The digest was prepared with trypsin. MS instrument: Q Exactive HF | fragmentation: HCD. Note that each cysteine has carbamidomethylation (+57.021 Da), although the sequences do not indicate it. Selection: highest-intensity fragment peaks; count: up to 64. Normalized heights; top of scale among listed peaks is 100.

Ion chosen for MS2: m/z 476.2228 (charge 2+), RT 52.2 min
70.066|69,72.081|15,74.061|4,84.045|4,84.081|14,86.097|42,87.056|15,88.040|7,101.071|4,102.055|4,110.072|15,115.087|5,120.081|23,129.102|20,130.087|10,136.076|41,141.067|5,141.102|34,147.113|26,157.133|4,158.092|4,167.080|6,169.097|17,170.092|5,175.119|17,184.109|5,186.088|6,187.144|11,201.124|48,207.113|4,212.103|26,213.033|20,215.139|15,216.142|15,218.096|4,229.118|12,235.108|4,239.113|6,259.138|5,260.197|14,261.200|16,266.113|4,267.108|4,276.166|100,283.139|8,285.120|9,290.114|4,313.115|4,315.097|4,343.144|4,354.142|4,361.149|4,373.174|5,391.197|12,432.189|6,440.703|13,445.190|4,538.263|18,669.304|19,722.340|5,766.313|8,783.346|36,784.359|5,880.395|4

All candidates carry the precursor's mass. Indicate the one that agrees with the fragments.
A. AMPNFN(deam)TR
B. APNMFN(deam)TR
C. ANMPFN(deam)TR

The answer is B.

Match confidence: 99%
Peak annotations: 70.066: Imm-P, 74.061: Imm-T, 87.056: Imm-N, 120.081: Imm-F, 141.102: a2, 158.092: y1-NH3, 169.097: b2, 175.119: y1, 184.109: int(PN-CO), 212.103: int(PN), 259.138: y2-NH3, 266.113: b3-NH3, 276.166: y2, 283.139: b3, 343.144: int(PNM), 391.197: y3, 432.189: y7-NH3^2, 440.703: y7^2, 538.263: y4, 669.304: y5, 766.313: y6-NH3, 783.346: y6, 880.395: y7